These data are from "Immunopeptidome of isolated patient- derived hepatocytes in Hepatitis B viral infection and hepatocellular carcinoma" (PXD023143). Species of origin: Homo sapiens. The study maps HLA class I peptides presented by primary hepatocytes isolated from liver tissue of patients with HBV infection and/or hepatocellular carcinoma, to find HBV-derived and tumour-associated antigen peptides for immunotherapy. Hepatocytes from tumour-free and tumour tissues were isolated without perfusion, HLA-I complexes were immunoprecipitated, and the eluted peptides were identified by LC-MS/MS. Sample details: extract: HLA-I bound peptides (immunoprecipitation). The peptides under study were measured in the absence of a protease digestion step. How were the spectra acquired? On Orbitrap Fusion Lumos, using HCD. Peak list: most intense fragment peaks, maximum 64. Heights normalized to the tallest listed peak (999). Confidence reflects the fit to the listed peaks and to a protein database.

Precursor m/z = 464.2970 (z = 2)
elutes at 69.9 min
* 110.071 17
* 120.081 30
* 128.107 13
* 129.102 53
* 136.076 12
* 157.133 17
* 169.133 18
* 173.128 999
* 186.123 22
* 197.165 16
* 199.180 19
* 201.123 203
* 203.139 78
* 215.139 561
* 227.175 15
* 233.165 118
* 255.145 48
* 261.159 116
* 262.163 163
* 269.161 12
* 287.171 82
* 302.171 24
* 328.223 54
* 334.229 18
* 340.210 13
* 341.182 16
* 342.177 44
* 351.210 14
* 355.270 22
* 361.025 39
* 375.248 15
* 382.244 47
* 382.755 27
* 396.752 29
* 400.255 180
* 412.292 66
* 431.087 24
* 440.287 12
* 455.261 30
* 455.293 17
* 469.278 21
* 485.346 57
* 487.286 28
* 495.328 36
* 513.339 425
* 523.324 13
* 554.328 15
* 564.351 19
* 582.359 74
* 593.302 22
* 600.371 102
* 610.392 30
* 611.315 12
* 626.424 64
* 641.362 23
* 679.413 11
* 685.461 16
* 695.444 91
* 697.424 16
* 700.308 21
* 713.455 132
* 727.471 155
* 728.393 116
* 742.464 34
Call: SLTGKILPV (confidence 98%)
Mods: none; Precursor error: -0.7 ppm; Explained intensity: 62%; From protein: Lon protease homolog, mitochondrial (LONP1, P36776); Position in protein: 884-892; Observed mass: 926.579 Da; Stretches of unproven order: S1-L2, G4-K5, P8-V9
Fragment assignments: 173.128 = a2, 186.123 = GK internal, 199.180 = IL-CO internal, 201.123 = b2, 215.139 = y2, 227.175 = IL internal, 269.161 = TGK-H2O internal, 287.171 = TGK internal, 302.171 = b3, 328.223 = y3, 341.182 = b4-H2O, 355.270 = KIL internal, 396.752 = b8-H2O++, 400.255 = LTGK internal, 412.292 = GKIL internal, 455.293 = precursor-H2O++, 469.278 = b5-H2O, 487.286 = b5, 582.359 = b6-H2O, 600.371 = b6, 626.424 = y6, 685.461 = a7, 695.444 = b7-H2O, 713.455 = b7, 727.471 = y7